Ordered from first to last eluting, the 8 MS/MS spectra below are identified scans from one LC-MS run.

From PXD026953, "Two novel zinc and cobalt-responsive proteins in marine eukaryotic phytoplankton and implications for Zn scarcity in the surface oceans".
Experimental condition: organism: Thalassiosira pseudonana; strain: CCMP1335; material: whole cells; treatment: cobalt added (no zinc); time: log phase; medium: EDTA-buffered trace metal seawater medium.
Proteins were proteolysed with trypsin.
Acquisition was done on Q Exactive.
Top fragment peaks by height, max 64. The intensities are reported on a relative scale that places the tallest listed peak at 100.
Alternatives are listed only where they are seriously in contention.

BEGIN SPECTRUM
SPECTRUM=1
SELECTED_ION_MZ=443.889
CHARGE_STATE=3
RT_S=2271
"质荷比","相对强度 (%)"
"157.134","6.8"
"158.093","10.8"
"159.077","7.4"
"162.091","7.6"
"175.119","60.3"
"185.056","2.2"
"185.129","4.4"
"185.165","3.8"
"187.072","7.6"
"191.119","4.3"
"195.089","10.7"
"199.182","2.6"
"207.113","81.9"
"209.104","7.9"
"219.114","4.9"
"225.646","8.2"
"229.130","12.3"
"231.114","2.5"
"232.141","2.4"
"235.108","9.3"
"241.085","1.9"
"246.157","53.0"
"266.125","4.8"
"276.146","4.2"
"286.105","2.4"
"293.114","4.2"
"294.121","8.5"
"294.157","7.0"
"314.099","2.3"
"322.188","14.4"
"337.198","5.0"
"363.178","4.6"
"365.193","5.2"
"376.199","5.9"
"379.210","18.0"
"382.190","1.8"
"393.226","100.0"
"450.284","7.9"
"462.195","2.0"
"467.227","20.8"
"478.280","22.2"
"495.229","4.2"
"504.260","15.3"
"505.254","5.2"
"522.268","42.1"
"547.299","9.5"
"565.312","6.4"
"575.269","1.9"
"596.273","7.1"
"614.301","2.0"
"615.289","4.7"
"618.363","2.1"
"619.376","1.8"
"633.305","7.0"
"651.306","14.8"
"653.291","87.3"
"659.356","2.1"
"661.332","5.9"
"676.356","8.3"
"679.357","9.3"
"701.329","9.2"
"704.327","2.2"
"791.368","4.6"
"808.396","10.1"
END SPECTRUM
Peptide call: LAHGVSNEEFAR
Estimated confidence: very high, 99%
Modified residues: none
Molecular formula: C57H88N18O19
Calculated mass: 1328.6473 Da
Explained intensity: 61%
Protein: Uncharacterized protein (THAPSDRAFT_36107, B8C8S2)
Measured neutral mass: 1328.645 Da
Fragment annotation: 157.13 = a(2), 158.09 = y(1)-NH3, 175.12 = y(1), 185.13 = b(2), 191.12 = internal-FA-CO, 195.09 = internal-HG, 209.10 = internal-AH, 219.11 = internal-FA, 229.13 = y(2)-NH3, 246.16 = y(2), 266.13 = internal-AHG, 294.16 = internal-HGV, 322.19 = b(3), 365.19 = internal-AHGV, 376.20 = y(3)-NH3, 379.21 = b(4), 393.23 = y(3), 450.28 = a(5), 467.23 = y(8)-H2O²⁺, 478.28 = b(5), 504.26 = y(4)-H2O, 522.27 = y(4), 547.30 = b(6)-H2O, 565.31 = b(6), 633.31 = y(5)-H2O, 651.31 = y(5), 679.36 = b(7), 791.37 = b(8)-NH3, 808.40 = b(8)

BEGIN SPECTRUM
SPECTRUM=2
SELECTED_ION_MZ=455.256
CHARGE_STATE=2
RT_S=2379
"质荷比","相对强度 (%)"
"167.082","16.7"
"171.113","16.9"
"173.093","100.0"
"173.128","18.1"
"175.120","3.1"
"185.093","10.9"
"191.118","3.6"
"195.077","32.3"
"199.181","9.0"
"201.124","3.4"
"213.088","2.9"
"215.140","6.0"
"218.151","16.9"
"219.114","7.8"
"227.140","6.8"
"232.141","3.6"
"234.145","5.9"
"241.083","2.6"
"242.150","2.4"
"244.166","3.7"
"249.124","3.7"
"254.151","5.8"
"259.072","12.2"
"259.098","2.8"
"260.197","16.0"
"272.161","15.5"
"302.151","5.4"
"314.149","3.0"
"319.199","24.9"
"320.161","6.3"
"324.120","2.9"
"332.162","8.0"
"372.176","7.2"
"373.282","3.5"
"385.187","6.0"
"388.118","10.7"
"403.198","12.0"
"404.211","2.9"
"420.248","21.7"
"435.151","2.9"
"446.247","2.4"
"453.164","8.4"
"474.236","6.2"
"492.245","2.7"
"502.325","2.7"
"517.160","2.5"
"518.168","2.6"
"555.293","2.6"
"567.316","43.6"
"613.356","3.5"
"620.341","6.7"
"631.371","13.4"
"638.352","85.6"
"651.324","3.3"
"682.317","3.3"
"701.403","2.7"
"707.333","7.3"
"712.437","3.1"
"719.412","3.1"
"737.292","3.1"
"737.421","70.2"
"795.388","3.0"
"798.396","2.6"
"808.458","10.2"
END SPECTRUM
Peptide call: TAVAFTTAK
Estimated confidence: very high, 99%
Modified residues: none
Molecular formula: C41H68N10O13
Calculated mass: 908.4967 Da
Explained intensity: 62%
Protein: Uncharacterized protein (THAPSDRAFT_24034, B8C8H0)
Measured neutral mass: 908.497 Da
Fragment annotation: 171.11 = internal-AV, 173.09 = b(2), 191.12 = internal-AF-CO, 201.12 = y(2)-NH3, 218.15 = y(2), 219.11 = internal-AF, 242.15 = internal-AVA, 244.17 = a(3), 249.12 = internal-FT, 254.15 = b(3)-H2O, 272.16 = b(3), 302.15 = internal-AFT-H2O, 319.20 = y(3), 320.16 = internal-AFT, 420.25 = y(4), 446.25 = prec-H2O²⁺, 567.32 = y(5), 620.34 = y(6)-H2O, 638.35 = y(6), 719.41 = y(7)-H2O, 737.42 = y(7), 808.46 = y(8)

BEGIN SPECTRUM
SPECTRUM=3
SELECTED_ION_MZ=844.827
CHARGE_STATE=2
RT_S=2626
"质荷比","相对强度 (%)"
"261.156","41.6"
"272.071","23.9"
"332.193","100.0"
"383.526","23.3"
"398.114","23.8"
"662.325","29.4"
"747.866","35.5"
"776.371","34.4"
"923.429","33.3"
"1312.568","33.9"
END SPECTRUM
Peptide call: EC(+57.02)SGC(+57.02)GDFNGC(+57.02)IANK
Estimated confidence: high, 90%
Modified residues: carbamidomethylation on C2, carbamidomethylation on C5 and carbamidomethylation on C11
Molecular formula: C65H101N21O26S3
Calculated mass: 1687.6389 Da
Explained intensity: 69%
Protein: Uncharacterized protein (THAPSDRAFT_42545, B8CDN3)
Measured neutral mass: 1687.639 Da
Fragment annotation: 261.16 = y(2), 272.07 = b(2)-H2O, 332.19 = y(3), 662.33 = y(6), 776.37 = y(7), 923.43 = y(8)

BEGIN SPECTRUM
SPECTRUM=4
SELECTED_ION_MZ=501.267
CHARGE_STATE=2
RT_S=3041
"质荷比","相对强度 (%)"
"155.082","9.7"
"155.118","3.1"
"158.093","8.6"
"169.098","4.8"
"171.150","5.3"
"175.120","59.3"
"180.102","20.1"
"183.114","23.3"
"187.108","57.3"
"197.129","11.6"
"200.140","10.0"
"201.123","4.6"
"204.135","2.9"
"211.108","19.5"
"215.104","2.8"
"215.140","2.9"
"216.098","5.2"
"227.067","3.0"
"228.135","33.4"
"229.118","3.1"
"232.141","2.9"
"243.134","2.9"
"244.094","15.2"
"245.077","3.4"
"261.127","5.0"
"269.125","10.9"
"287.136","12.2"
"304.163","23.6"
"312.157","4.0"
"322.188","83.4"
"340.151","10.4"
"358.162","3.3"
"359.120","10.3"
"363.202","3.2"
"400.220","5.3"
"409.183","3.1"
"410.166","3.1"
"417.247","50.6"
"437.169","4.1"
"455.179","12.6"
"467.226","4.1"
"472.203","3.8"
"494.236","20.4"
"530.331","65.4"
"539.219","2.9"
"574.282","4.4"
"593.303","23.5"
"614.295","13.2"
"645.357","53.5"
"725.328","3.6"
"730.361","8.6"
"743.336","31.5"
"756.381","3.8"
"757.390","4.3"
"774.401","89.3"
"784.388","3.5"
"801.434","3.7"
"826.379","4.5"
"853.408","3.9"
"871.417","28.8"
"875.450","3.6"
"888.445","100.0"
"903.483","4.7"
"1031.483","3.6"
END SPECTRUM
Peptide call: INEDIIER
Estimated confidence: very high, 99%
Modified residues: none
Molecular formula: C42H72N12O16
Calculated mass: 1000.5189 Da
Explained intensity: 61%
Protein: Uncharacterized protein (THAPSDRAFT_42545, B8CDN3)
Measured neutral mass: 1000.519 Da
Fragment annotation: 158.09 = y(1)-NH3, 175.12 = y(1), 200.14 = a(2), 201.12 = internal-DI-CO, 211.11 = b(2)-NH3, 215.14 = internal-IE-CO, 216.10 = internal-NE-CO, 227.07 = internal-ED-H2O, 228.14 = b(2), 229.12 = internal-DI, 243.13 = internal-IE, 244.09 = internal-NE, 245.08 = internal-ED, 287.14 = y(2)-NH3, 304.16 = y(2), 340.15 = b(3)-NH3, 358.16 = internal-EDI, 359.12 = internal-NED, 400.22 = y(3)-NH3, 417.25 = y(3), 455.18 = b(4)-NH3, 472.20 = b(4), 530.33 = y(4), 645.36 = y(5), 774.40 = y(6), 871.42 = y(7)-NH3, 888.45 = y(7)

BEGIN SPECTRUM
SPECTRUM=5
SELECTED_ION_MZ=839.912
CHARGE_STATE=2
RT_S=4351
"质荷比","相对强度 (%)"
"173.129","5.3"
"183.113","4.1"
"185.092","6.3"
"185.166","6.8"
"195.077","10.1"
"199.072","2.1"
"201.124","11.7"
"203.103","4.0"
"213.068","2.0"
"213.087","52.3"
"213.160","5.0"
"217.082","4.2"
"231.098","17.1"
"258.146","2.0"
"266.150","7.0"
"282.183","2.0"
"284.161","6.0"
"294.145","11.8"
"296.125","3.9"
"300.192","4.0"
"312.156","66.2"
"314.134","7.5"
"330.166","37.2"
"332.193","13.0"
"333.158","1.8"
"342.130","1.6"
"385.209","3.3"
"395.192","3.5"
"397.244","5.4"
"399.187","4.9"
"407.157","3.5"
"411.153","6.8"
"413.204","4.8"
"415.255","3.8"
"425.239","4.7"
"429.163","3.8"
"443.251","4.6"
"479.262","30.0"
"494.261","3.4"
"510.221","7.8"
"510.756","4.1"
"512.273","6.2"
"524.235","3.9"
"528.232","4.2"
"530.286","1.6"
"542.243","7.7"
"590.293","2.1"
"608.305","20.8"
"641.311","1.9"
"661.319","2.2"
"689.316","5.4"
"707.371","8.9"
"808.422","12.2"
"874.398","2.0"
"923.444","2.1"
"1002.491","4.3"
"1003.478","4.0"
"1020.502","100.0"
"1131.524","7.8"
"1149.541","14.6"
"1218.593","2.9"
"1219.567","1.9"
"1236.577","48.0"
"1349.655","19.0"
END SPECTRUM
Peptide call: ETVLSEPDTVEFGQK
Estimated confidence: very high, 99%
Modified residues: none
Molecular formula: C73H115N17O28
Calculated mass: 1677.8097 Da
Explained intensity: 85%
Protein: Uncharacterized protein (THAPSDRAFT_6139, B8C5N8)
Measured neutral mass: 1677.809 Da
Fragment annotation: 173.13 = internal-TV-CO, 183.11 = internal-TV-H2O, 185.17 = internal-VL-CO, 199.07 = internal-SE-H2O, 201.12 = internal-TV, 203.10 = a(2), 213.09 = b(2)-H2O, 213.16 = internal-VL, 217.08 = internal-SE, 231.10 = b(2), 258.15 = y(2)-NH3, 282.18 = internal-VLS-H2O, 296.13 = internal-SEP-H2O, 300.19 = internal-VLS, 312.16 = b(3)-H2O, 314.13 = internal-SEP, 330.17 = b(3), 332.19 = y(3), 333.16 = internal-FGQ, 342.13 = internal-EPD, 413.20 = internal-PDTV, 415.26 = a(4), 425.24 = b(4)-H2O, 429.16 = internal-SEPD, 443.25 = b(4), 479.26 = y(4), 510.76 = y(9)²⁺, 512.27 = b(5)-H2O, 530.29 = b(5), 542.24 = internal-PDTVE, 590.29 = y(5)-H2O, 608.31 = y(5), 641.31 = b(6)-H2O, 689.32 = internal-PDTVEF, 707.37 = y(6), 808.42 = y(7), 923.44 = y(8), 1002.49 = y(9)-H2O, 1003.48 = y(9)-NH3, 1020.50 = y(9), 1131.52 = y(10)-H2O, 1149.54 = y(10), 1236.58 = y(11), 1349.66 = y(12)

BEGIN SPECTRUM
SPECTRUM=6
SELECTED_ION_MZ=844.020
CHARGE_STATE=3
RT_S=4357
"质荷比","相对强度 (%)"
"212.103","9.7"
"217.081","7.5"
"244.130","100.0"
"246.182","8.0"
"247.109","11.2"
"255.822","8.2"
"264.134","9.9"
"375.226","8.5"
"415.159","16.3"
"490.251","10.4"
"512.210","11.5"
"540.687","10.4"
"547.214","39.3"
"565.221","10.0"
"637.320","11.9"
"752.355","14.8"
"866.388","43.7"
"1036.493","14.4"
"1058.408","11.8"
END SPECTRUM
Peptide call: QYGTDPNNADTDSDGLNDFDEVK
Estimated confidence: high, 90%
Modified residues: none
Molecular formula: C104H152N28O46
Calculated mass: 2529.0415 Da
Explained intensity: 64%
Protein: Uncharacterized protein (THAPSDRAFT_10661, B8CE63)
Measured neutral mass: 2529.038 Da
Fragment annotation: 212.10 = internal-PN, 217.08 = internal-TD, 246.18 = y(2), 264.13 = a(2), 375.23 = y(3), 415.16 = internal-NNAD, 490.25 = y(4), 512.21 = internal-PNNAD, 547.21 = b(5)-H2O, 565.22 = b(5), 637.32 = y(5), 752.36 = y(6), 866.39 = y(7), 1036.49 = y(9), 1058.41 = b(10)-H2O

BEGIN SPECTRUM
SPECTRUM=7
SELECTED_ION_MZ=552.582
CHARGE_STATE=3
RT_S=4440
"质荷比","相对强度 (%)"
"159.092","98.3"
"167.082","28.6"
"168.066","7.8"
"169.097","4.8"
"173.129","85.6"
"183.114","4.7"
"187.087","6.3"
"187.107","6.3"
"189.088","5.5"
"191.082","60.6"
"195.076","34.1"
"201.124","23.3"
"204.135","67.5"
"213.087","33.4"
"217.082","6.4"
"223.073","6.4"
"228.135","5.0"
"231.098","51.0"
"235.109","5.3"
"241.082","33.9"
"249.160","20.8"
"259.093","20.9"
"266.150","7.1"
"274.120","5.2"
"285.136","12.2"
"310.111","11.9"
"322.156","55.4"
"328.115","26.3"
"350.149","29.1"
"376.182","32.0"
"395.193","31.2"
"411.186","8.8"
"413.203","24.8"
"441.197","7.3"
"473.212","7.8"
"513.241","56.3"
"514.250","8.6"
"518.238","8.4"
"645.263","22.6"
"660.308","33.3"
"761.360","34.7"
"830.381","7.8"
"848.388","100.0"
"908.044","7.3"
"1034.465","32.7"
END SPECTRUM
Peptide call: EESLYWSTFHGDGK
Estimated confidence: very high, 99%
Modified residues: none
Molecular formula: C75H102N18O25
Calculated mass: 1654.7264 Da
Explained intensity: 72%
Protein: Uncharacterized protein (THAPSDRAFT_25182, B8LCU9)
Measured neutral mass: 1654.724 Da
Fragment annotation: 159.09 = W immonium, 173.13 = internal-SL-CO, 183.11 = internal-SL-H2O, 187.11 = y(2)-NH3, 189.09 = internal-ST, 201.12 = internal-SL, 204.14 = y(2), 217.08 = internal-ES, 231.10 = a(2), 241.08 = b(2)-H2O, 259.09 = b(2), 274.12 = internal-WS, 285.14 = internal-FH, 310.11 = internal-HGD, 322.16 = internal-YW-CO, 328.12 = b(3)-H2O, 350.15 = internal-YW, 376.18 = y(4), 441.20 = b(4)-H2O, 473.21 = internal-STFH, 513.24 = y(5), 660.31 = y(6), 761.36 = y(7), 830.38 = y(8)-H2O, 848.39 = y(8), 1034.47 = y(9)

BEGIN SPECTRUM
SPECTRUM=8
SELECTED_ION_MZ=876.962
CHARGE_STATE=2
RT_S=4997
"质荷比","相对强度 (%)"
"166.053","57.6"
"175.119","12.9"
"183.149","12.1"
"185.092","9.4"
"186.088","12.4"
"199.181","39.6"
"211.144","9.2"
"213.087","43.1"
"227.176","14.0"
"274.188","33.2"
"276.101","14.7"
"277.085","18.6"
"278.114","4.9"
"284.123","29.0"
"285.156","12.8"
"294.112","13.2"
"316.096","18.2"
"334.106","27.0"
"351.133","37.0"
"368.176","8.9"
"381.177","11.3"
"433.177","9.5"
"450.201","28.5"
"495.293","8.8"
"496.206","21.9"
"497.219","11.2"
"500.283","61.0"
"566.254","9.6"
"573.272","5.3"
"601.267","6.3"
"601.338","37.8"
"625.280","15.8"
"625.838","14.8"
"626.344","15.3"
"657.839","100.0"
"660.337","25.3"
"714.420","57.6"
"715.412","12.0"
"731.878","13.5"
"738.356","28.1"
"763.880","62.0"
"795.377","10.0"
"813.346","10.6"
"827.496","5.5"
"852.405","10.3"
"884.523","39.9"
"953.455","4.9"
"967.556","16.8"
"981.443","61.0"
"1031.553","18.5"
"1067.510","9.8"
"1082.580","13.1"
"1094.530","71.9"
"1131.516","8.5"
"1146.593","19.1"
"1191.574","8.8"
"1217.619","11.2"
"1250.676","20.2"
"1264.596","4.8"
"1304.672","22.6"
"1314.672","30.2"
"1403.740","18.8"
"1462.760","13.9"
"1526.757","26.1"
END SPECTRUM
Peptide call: LIPDPADM(+15.99)GIITPEVR
Estimated confidence: very high, 99%
Modified residues: oxidation on M8
Molecular formula: C77H129N19O25S
Calculated mass: 1751.9128 Da
Explained intensity: 54%
Protein: Major facilitator superfamily (MFS) profile domain-containing protein (THAPSDRAFT_22565, B8C1V2)
Measured neutral mass: 1751.909 Da
Fragment annotation: 175.12 = y(1), 199.18 = a(2), 227.18 = b(2), 274.19 = y(2), 284.12 = internal-DPA, 334.11 = internal-ADM(+15.99), 381.18 = internal-PDPA, 433.18 = internal-DM(+15.99)GI, 496.21 = internal-PDPAD, 500.28 = y(4), 601.27 = internal-PADM(+15.99)GI, 601.34 = y(5), 625.84 = y(12)-CH4SO²⁺, 626.34 = y(12)-CH4SO²⁺+i, 657.84 = y(12)²⁺, 714.42 = y(6), 731.88 = y(14)-CH4SO²⁺, 763.88 = y(14)²⁺, 827.50 = y(7), 884.52 = y(8), 967.56 = y(9)-CH4SO, 1031.55 = y(9), 1082.58 = y(10)-CH4SO, 1146.59 = y(10), 1217.62 = y(11), 1250.68 = y(12)-CH4SO, 1314.67 = y(12), 1462.76 = y(14)-CH4SO, 1526.76 = y(14)